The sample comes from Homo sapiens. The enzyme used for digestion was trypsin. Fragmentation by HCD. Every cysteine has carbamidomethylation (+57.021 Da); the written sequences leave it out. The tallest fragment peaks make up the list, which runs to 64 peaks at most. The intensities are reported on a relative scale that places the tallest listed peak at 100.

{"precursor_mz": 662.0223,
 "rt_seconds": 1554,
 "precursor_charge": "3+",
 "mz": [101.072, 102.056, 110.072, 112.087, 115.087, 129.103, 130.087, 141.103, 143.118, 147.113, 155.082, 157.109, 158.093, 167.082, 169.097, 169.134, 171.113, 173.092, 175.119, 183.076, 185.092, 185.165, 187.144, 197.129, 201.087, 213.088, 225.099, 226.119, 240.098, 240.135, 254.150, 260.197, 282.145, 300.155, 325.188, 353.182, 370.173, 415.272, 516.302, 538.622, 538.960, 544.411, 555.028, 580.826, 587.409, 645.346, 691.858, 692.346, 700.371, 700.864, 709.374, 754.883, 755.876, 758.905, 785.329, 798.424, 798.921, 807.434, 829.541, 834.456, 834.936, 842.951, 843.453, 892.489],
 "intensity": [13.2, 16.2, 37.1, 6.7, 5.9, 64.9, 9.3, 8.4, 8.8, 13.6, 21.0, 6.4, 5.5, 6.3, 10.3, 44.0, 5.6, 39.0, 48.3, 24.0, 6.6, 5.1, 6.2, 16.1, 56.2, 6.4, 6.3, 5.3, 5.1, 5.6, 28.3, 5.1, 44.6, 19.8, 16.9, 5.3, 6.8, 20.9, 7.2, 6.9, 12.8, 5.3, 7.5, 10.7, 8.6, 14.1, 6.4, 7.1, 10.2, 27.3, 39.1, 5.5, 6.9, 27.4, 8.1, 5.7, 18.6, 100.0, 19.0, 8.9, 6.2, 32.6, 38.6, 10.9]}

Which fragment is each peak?
y1+ +R	175.119
y4+ +KKR	587.409
y6+ +LE	829.541
y6++	415.272
y8++ +SD	516.302
y9++ +E	580.826
y10++ +E	645.346
y11++ +Q	709.374
y12++ +V	758.905
y13++ +P	807.434
y14++ +A	842.951
y15++ +V	892.489
b2+ +EA	201.087
b3+ +V	300.155
y1-H2O+	157.109
y1-NH3+	158.093
y11-H2O++	700.371
y11-NH3++	700.864
y13-H2O++	798.424
y13-NH3++	798.921
b2-H2O+	183.076
b3-H2O+	282.145
b4-H2O+	353.182
a1+	102.056
a2+	173.092
internal AP-CO	141.103
internal AV-CO	143.118
internal AP	169.097
internal PV-CO	169.134
internal AV	171.113
internal PV	197.129
internal PVQ	325.188
Q immonium	101.072
R-NH3 immonium	112.087
y14++ isotope	843.453

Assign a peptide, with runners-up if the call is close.
EAVAPVQEESDLEKKRR [0.99]

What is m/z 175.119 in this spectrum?
What appears at m/z 175.119 is y1+, namely the last residue (R), charge 1+.

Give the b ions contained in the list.
b2 and b3.

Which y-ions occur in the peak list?
y1, y4, y6, y8, y9, y10, y11, y12, y13, y14 and y15.